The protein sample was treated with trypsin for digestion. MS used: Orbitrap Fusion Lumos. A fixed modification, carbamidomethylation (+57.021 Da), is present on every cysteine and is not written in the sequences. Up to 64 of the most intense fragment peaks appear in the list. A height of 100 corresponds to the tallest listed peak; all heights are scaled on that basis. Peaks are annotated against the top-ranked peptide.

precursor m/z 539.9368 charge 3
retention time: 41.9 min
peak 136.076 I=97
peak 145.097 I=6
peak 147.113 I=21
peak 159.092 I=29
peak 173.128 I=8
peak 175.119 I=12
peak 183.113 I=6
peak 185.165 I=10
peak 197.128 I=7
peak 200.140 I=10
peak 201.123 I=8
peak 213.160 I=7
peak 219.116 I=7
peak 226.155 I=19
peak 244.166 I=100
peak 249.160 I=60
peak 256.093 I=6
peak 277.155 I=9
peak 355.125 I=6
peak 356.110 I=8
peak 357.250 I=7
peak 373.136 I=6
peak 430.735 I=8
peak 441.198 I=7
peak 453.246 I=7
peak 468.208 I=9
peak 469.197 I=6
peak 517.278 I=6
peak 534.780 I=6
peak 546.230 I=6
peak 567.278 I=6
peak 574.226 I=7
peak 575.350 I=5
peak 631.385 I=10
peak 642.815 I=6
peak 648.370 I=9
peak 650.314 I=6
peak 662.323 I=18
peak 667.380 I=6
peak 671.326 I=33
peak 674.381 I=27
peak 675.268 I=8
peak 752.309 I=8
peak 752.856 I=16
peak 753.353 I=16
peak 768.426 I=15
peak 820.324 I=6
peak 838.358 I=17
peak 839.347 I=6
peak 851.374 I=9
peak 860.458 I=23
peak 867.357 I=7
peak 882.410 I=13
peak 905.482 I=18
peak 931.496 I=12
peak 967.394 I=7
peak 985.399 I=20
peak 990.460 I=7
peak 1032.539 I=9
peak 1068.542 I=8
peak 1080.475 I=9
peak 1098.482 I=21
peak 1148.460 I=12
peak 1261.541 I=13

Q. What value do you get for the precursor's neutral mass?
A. Multiplying (m/z − 1.00728) by 3 gives a neutral mass of 1616.789 Da.

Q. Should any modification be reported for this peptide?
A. Negative.

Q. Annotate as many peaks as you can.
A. {"147.113": "y1 +K", "244.166": "y2 +P", "357.250": "y3 +L", "667.380": "y5 +YF", "768.426": "y6 +T", "905.482": "y7 +H", "453.246": "y7^2+", "1068.542": "y8 +Y", "534.780": "y8^2+", "642.815": "y10^2+ +SE", "671.326": "y11^2+ +G", "752.856": "y12^2+ +Y", "277.155": "b2 +LY", "1261.541": "b10", "226.155": "y2-H2O", "662.323": "y11-H2O^2+", "249.160": "a2", "136.076": "immonium Y", "753.353": "y12^2+ iso1"}

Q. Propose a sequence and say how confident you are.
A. LYGSEYHTYFLPK (99%)

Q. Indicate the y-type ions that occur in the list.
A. y1, y2, y3, y5, y6, y7, y8, y10, y11 and y12.

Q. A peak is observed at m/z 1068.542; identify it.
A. That peak, m/z 1068.542, is y8: the last 8 residues (YHTYFLPK), charge 1+.